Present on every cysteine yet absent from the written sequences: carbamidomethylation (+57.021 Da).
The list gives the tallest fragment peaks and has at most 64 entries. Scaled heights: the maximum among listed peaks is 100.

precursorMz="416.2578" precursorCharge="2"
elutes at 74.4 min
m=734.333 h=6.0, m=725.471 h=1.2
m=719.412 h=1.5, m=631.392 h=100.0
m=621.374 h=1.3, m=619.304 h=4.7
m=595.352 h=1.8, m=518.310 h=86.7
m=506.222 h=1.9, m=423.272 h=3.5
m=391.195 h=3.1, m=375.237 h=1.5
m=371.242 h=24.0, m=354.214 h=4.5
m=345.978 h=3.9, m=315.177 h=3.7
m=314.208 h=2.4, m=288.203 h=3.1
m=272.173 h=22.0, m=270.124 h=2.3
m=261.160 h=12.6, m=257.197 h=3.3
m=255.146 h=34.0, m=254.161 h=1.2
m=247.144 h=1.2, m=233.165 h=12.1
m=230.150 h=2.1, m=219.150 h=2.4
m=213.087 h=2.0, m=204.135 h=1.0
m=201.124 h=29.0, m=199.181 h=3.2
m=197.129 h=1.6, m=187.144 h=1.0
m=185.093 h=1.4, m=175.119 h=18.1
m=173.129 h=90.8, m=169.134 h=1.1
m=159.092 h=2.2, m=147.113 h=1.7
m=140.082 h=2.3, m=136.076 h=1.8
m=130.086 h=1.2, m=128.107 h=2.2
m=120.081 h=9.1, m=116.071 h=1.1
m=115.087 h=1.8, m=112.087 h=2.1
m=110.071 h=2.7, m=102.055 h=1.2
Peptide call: SLLFVPR (secure)
PTMs: none
Formula: C40H66N10O9
Theoretical neutral mass: 830.5014 Da
Bond coverage: 5 of 6
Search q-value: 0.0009
Protein: Heat shock protein 83 (g.21321, A0A1B6GQM9)
Observed mass: 830.501 Da
Order not fixed by the main ion series: S1-L2
Peak annotations:
ion	m/z
immonium R-NH3	112.087
immonium F	120.081
int. VP-CO	169.134
a2	173.129
y1	175.119
int. VP	197.129
b2	201.124
int. FV-CO	219.150
int. LF-CO	233.165
int. FV	247.144
y2-H2O	254.161
y2-NH3	255.146
int. LF	261.160
y2	272.173
b3	314.208
y3-NH3	354.214
y3	371.242
y4	518.310
y5	631.392

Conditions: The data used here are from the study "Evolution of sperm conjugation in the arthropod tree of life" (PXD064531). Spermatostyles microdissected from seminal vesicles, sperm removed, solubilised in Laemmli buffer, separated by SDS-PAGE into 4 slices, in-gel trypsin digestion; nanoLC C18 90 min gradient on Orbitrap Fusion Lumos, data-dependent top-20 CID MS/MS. Conditions of this sample: organism: Cuerna striata; material: spermatostyles (pooled from several males); extract: SDS-PAGE gel slice, in-gel tryptic digest; fraction: gel slice 3. Protease for the digest: trypsin. Which instrument? Orbitrap Fusion Lumos.